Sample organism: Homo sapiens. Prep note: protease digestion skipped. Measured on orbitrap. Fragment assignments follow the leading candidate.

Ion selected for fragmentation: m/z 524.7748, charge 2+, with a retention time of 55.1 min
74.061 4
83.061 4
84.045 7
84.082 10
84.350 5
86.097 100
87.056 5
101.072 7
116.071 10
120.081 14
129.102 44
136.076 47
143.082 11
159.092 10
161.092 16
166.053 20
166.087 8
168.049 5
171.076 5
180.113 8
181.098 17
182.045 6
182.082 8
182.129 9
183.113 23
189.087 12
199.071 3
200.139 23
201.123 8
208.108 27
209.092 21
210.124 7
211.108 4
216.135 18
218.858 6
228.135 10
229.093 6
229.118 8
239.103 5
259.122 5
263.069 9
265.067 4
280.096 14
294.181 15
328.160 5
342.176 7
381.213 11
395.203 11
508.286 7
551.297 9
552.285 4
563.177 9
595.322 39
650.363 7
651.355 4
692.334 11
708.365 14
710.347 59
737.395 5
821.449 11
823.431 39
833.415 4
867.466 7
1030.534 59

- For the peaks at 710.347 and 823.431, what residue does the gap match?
  The residue mass of leucine or isoleucine (L/I) is 113.084, which matches the gap of 113.084.

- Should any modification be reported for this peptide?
  No, there is none to report.

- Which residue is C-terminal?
  Tyrosine, Y.

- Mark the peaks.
  y1 182.082
y2 239.103
y3 395.203
y4 508.286
y5 595.322
y6 710.347
y7 823.431
b8 867.466
y6-H2O 692.334
b2-H2O 208.108
b2-NH3 209.092
a1 101.072
internal SI-H2O 183.113
internal SI 201.123
internal ID 229.118
imm Q-NH3 84.045
imm L/I 86.097
imm Y 136.076

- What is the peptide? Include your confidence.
  QPIDSIRGY
Estimated probability: 0.99

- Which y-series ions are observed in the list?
  y1, y2, y3, y4, y5, y6 and y7.

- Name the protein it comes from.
  Anoctamin-10 (ANO10, Q9NW15), residues 195 to 203.

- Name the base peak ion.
  The ion at m/z 86.097 is imm L/I, corresponding to the immonium ion of leucine or isoleucine.

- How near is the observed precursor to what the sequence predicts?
  Referenced to the computed m/z of 524.7747, the error is +0.1 ppm.